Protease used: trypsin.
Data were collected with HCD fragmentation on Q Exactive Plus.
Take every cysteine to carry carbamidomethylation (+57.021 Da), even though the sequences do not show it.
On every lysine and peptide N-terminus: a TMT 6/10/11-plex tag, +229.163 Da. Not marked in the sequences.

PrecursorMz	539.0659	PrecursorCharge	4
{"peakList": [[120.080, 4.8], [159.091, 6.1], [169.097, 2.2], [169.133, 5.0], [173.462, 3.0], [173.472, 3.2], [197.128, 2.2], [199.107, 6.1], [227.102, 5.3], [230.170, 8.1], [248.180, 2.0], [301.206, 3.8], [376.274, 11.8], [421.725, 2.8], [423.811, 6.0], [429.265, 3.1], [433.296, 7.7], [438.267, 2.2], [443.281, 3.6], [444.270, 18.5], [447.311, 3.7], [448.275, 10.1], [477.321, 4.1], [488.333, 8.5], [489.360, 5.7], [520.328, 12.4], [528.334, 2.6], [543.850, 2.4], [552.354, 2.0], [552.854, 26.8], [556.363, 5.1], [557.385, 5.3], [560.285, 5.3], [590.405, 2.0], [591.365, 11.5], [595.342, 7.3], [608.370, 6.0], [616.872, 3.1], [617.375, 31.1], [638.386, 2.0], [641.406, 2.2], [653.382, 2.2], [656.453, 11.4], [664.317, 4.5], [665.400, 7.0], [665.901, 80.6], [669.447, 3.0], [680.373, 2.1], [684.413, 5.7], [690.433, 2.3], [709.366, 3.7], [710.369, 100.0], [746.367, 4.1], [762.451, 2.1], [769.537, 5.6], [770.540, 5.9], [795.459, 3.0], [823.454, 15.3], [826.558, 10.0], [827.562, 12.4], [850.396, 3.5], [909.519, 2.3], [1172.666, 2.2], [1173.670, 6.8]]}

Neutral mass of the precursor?
With 1.00728 as the proton mass, (m/z − 1.00728) × 4 = 2152.234 Da.

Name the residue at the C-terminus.
Lysine, symbol K.

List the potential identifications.
AFFDIPEEEKLK (confidence 99%)

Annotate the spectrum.
b4: 710.37
y7²⁺: 665.90
y6²⁺: 617.38
y5²⁺: 552.85
y7³⁺: 444.27
b5: 823.45
y1: 376.27
b2: 448.28
y4²⁺: 488.33
whole tag: 230.17
b3: 595.34
PE-CO internal: 199.11
y6-H2O²⁺: 608.37
y3²⁺: 423.81
y2: 489.36
PE internal: 227.10
F immonium: 120.08
b1: 301.21
a5: 795.46
y5-H2O²⁺: 543.85

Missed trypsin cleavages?
It contains 1, located after K10.

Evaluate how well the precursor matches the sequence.
Computed m/z 539.0670, giving -2.0 ppm error.

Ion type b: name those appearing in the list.
b1, b2, b3, b4 and b5.

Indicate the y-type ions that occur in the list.
y1, y2, y3, y4, y5, y6 and y7.